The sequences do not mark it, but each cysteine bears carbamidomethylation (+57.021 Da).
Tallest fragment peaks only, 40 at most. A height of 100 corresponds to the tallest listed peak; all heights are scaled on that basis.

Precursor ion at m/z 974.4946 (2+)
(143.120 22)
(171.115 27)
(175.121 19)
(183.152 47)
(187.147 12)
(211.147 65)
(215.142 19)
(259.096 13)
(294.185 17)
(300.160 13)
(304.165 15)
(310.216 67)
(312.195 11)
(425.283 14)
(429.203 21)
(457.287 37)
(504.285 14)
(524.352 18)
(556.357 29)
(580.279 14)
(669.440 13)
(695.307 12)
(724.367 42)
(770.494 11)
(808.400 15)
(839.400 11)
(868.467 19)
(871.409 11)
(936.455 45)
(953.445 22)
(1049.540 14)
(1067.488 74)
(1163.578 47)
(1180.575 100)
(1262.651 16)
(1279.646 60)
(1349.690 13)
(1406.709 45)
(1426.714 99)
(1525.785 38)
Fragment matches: a2 (143.12), b2 (171.12), y1 (175.12), b3 (300.16), y2 (304.17), b4 (429.20), y4 (580.28), y5 (695.31), y6 (808.40), y8 (936.46), y9 (1049.54), y10 (1163.58), y11 (1262.65), y12 (1349.69), y13 (1406.71)
Call: GIEELGSVNLGAIDEFER, probable
Modifications: none
Chemical formula: C84H134N22O31
Monoisotopic mass: 1946.9585 Da
Precursor mass error: +8.3 ppm
Share of listed intensity explained: 28%
Backbone bonds with an ion: 14 of 17
Taxon: Carnobacterium maltaromaticum

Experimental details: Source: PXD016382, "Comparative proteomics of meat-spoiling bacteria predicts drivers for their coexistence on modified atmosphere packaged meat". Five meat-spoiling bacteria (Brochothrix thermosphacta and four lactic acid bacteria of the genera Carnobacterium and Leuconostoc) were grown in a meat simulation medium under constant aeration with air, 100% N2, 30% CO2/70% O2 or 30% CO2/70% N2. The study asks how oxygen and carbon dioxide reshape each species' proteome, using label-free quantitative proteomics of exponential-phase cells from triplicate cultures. Sample details: material: bacterial cells; medium: meat simulation medium; time: exponential growth phase. Cleavage enzyme: trypsin. Acquired on Q Exactive HF-X with HCD.